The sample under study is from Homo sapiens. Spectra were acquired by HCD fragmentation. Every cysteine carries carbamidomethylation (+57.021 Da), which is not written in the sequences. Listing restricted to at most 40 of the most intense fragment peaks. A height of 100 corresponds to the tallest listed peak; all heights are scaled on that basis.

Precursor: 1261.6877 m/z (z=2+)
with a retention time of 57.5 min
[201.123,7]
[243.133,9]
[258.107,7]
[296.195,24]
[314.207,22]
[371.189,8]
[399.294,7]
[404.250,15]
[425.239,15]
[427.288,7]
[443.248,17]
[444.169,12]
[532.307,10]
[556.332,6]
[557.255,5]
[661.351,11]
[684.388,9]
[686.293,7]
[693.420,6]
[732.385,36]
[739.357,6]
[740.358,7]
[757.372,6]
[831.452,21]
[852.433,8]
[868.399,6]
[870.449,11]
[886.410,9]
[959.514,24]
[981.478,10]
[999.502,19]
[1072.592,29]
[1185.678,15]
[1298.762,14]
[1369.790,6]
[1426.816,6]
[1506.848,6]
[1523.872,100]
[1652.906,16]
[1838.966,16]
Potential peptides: {"ISLLEQGEEPGALILQVAEQSVAK": "high, 99%"}
Formula: C111H188N28O38; Theoretical neutral mass: 2521.3639 Da; Bonds covered: 18 of 23; Protein: Zinc finger protein 517 (ZNF517, Q6ZMY9); Residues: 63-86; Precursor neutral mass: 2521.361 Da
Peak labels:
b2: 201.123
int LE: 243.133
int EQ: 258.107
b3-H2O: 296.195
b3: 314.207
int LEQ: 371.189
a4: 399.294
y4: 404.250
b4: 427.288
int SLLE: 443.248
int EQGE: 444.169
y5: 532.307
b5: 556.332
y6: 661.351
b6: 684.388
y7: 732.385
y8: 831.452
b8-H2O: 852.433
b8: 870.449
y9: 959.514
b9-H2O: 981.478
b9: 999.502
y10: 1072.592
y11: 1185.678
y12: 1298.762
y13: 1369.790
y14: 1426.816
y15-NH3: 1506.848
y15: 1523.872
y16: 1652.906
y18: 1838.966